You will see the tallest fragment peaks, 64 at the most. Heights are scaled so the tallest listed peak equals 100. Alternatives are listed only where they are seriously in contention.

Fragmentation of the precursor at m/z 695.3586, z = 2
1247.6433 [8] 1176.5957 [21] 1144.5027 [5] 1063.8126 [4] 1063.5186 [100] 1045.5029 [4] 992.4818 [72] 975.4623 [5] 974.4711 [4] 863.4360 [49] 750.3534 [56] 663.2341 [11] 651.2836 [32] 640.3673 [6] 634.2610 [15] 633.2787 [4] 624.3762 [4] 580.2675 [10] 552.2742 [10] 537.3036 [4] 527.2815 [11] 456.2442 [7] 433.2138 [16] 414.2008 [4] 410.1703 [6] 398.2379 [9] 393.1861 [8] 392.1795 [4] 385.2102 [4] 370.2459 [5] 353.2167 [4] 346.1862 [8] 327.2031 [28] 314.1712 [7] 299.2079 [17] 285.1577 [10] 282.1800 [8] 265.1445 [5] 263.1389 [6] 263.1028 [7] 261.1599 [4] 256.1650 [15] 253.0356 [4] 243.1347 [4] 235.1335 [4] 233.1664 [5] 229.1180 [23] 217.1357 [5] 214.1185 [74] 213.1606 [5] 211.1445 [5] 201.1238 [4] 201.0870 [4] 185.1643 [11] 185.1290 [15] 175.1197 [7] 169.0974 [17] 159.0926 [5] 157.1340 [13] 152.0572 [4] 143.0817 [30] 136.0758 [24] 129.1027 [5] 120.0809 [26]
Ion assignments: 175.1197 [y1+] | 346.1862 [y3+] | 433.2138 [y4+] | 651.2836 [y5+] | 750.3534 [y6+] | 863.4360 [y7+] | 992.4818 [y8+] | 1063.5186 [y9+] | 1176.5957 [y10+] | 1247.6433 [y11+] | 143.0817 [b2+] | 214.1185 [b3+] | 327.2031 [b4+] | 398.2379 [b5+] | 527.2815 [b6+] | 640.3673 [b7+] | 633.2787 [y5-H2O+] | 634.2610 [y5-NH3+] | 974.4711 [y8-H2O+] | 975.4623 [y8-NH3+] | 1045.5029 [y9-H2O+] | 299.2079 [a4+] | 370.2459 [a5+] | 157.1340 [int. AL-CO] | 185.1290 [int. AL] | 185.1643 [int. LV-CO] | 201.0870 [int. AE] | 213.1606 [int. LV] | 243.1347 [int. EL] | 256.1650 [int. AAL] | 314.1712 [int. LAE] | 385.2102 [int. ALAE] | 159.0926 [immonium W]
First choice: AAALAELVW[Dioxidation]SGNR (confidence 90%)
PTMs: dioxidation on W9
Theoretical neutral mass: 1388.7048 Da
Intensity explained: 73%
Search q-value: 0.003

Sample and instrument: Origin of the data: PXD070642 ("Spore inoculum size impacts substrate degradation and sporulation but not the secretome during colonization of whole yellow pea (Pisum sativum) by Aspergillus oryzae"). Species listed for the study: Lathyrus oleraceus and Aspergillus oryzae RIB40. The study asks how spore inoculum size affects solid-state fermentation of whole yellow pea by Aspergillus oryzae, grown for 7 days. Aqueous extracts of colonized peas from different inoculum sizes were compared by secretome proteomics, alongside enzyme assays, colonization, biomass loss and sporulation. Recorded for this sample: material: aqueous extract of colonized pea; time: 7 days; medium: whole yellow pea (solid-state fermentation). Proteins were subjected to digestion with trypsin. MS instrument: Orbitrap Exploris 480.